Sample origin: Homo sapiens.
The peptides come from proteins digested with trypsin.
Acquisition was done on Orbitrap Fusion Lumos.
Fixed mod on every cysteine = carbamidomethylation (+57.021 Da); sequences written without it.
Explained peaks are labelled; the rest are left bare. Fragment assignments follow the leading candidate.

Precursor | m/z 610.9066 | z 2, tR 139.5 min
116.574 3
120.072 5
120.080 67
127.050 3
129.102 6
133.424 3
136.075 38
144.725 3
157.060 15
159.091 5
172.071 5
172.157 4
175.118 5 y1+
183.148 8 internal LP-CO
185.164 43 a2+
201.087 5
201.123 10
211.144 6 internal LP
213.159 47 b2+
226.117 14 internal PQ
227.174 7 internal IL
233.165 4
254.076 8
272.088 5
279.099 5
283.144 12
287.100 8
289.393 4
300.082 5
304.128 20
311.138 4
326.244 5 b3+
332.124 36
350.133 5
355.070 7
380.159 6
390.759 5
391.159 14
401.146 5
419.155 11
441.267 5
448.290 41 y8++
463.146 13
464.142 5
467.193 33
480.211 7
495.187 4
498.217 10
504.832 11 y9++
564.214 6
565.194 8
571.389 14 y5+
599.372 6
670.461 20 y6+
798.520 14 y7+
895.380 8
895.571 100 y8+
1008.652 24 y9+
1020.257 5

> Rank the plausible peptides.
VILPQVLLGLR [0.99]

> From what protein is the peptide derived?
Protein-associating with the carboxyl-terminal domain of ezrin (SCYL3, Q8IZE3), residues 376 to 386.